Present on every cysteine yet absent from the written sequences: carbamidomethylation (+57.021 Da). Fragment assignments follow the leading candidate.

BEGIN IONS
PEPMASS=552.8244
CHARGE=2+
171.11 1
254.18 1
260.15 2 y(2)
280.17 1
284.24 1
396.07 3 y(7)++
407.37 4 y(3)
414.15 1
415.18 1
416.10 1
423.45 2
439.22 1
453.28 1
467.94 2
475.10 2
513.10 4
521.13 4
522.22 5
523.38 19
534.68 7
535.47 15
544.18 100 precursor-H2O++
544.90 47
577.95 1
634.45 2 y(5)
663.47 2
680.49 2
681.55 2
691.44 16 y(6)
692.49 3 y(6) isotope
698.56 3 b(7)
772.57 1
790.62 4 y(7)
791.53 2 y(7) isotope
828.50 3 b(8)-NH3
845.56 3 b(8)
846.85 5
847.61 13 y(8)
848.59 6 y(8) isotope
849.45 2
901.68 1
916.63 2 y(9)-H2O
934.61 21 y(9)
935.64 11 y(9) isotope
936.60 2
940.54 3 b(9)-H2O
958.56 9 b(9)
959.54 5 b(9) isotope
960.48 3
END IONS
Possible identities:
1. [Acetyl]-KSGVGNIFIK | 0.90
Chemical formula: C51H85N13O14; Monoisotopic mass: 1103.6339 Da; Matched intensity: 61%; Residues the ladder does not order: N6-I7

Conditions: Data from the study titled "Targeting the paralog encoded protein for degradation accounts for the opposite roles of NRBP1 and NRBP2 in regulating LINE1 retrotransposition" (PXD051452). Sample organism: Homo sapiens. The sample: strain: MCF-7; material: cells; extract: immunoprecipitate, in-gel trypsin digest. Digestion was done with trypsin. MS2 resolution: low (0.5 m/z tolerance).